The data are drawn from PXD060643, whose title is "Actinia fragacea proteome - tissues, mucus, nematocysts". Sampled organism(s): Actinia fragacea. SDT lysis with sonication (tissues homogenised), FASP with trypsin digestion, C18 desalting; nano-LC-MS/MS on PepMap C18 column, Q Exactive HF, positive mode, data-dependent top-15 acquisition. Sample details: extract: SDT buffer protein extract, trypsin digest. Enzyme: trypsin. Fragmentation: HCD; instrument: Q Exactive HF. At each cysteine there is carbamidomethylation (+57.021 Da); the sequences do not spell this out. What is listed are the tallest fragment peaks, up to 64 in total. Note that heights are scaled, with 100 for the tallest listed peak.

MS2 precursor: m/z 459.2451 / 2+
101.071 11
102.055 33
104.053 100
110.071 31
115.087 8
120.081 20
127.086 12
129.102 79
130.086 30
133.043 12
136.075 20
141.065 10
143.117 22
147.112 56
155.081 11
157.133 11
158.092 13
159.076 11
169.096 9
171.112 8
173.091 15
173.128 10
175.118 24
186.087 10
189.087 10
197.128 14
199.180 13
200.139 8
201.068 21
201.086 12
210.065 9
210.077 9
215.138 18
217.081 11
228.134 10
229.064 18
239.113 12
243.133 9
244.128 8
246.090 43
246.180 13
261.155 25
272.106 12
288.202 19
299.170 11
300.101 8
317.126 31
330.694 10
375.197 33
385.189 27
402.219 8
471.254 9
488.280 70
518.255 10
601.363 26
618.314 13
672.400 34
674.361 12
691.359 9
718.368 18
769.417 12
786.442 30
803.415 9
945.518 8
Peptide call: MNAILNNK
Confidence: 99%
Mods: none
Formula: C38H68N12O12S
Calculated mass: 916.4800 Da
Mass error: -4.8 ppm
Share of listed intensity explained: 53%
Bonds covered: 7 of 7
Protein match: Bleomycin hydrolase (LOC116295917, A0A6P8I4L2)
Peak assignments: Imm-M 104.05, y1-H2O 129.10, y4 488.28, y1 147.11, b2 246.09, y6 672.40, y3 375.20, b3 317.13, y1-NH3 130.09, y7 786.44, y5 601.36, y2 261.16, b2-NH3 229.06, int. NA-CO 158.09, y7-NH3 769.42, int. NAI 299.17, int. LN 228.13, int. NA 186.09, y4-NH3 471.25, y2-NH3 244.13, int. LN-CO 200.14, b3-NH3 300.10